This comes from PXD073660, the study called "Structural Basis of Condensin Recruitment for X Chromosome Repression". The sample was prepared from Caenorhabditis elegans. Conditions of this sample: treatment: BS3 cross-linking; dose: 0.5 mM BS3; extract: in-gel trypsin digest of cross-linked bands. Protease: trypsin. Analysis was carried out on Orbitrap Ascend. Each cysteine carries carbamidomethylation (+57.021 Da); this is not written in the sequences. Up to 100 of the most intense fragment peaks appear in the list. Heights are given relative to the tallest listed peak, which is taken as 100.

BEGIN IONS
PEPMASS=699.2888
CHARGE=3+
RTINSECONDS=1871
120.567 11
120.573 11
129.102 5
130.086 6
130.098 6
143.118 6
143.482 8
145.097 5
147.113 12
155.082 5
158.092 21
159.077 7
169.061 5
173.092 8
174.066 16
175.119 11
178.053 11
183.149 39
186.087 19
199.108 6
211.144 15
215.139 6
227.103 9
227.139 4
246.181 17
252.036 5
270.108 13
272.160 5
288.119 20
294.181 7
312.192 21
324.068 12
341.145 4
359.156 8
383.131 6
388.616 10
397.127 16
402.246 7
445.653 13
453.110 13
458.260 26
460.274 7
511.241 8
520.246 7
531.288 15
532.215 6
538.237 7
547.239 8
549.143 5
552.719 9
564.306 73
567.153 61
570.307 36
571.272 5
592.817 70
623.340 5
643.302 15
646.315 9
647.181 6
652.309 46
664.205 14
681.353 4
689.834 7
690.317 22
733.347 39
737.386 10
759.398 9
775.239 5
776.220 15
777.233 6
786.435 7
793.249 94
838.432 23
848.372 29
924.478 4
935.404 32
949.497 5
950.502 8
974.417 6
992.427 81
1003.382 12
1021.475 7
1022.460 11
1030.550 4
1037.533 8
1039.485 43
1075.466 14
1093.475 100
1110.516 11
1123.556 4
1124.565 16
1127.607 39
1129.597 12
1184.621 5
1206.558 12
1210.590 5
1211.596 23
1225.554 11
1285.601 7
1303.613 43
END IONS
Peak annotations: 158.09 = y1-17 | 159.08 = internal TG | 175.12 = y1 | 183.15 = internal PI-28 | 199.11 = internal PE-28 | 211.14 = internal PI | 215.14 = internal IT | 227.10 = internal PE | 272.16 = internal ITG | 294.18 = internal PIT-18 | 312.19 = internal PIT | 324.07 = b2 | 341.15 = internal ENP | 402.25 = y3 | 453.11 = b3 | 531.29 = y4 | 538.24 = y10-18^2 | 547.24 = y10^2 | 549.14 = b4-18 | 567.15 = b4 | 571.27 = internal PITGSD | 643.30 = y12-18^2 | 646.32 = y5 | 647.18 = b5-17 | 652.31 = y12^2 | 664.21 = b5 | 733.35 = y6 | 775.24 = b6-18 | 776.22 = b6-17 | 793.25 = b6 | 848.37 = y7 | 935.40 = y8 | 974.42 = y9-18 | 992.43 = y9 | 1003.38 = b8 | 1075.47 = y10-18 | 1093.48 = y10 | 1206.56 = y11 | 1285.60 = y12-18 | 1303.61 = y12
Ranked matches:
- CM(diox)ENPEPITGSDSDENLR (confidence 90%)
Mods: dioxidation on M2 | Molecular formula: C81H130N24O37S2 | Calculated monoisotopic mass: 2094.8470 Da | Matched intensity: 52% | Bond coverage: 15 of 17 | Source protein: Condensin complex subunit dpy-26 (dpy-26, G5EGE9) | Position in protein: 900-917 | Species: Caenorhabditis elegans